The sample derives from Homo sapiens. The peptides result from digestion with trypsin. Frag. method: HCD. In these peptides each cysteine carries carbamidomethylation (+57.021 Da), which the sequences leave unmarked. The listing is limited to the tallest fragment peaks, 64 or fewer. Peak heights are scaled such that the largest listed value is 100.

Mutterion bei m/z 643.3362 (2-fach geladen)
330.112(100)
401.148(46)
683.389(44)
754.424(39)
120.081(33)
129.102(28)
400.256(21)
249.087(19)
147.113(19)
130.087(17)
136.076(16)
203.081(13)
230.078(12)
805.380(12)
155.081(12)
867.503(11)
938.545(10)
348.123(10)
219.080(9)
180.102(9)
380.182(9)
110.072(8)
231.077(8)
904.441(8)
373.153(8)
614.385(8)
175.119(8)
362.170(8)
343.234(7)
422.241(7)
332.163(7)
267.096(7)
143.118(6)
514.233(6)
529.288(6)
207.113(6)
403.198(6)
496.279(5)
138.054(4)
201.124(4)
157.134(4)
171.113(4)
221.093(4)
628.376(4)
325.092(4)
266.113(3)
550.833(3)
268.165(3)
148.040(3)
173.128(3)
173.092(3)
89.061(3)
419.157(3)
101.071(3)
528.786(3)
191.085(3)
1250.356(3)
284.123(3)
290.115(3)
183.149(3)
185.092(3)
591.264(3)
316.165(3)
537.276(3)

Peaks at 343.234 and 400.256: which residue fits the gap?
The interval measures 57.022 and matches glycine (G), residue mass 57.021.

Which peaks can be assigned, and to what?
147.113 is y1; 343.234 is y3; 400.256 is y4; 683.389 is y6; 754.424 is y7; 867.503 is y8; 938.545 is y9; 348.123 is b3; 419.157 is b4; 129.102 is y1-H2O; 130.087 is y1-NH3; 284.123 is b3-CH4SO; 330.112 is b3-H2O; 401.148 is b4-H2O; 514.233 is b5-H2O; 173.092 is a2; 155.081 is int GP; 191.085 is int AM[+15.9949]-CO; 219.080 is int AM[+15.9949]; 290.115 is int AM[+15.9949]A; 332.163 is int M[+15.9949]AL; 403.198 is int AM[+15.9949]AL

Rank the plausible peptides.
- EAM[+15.9949]ALAPWGPVK - near certain, 99%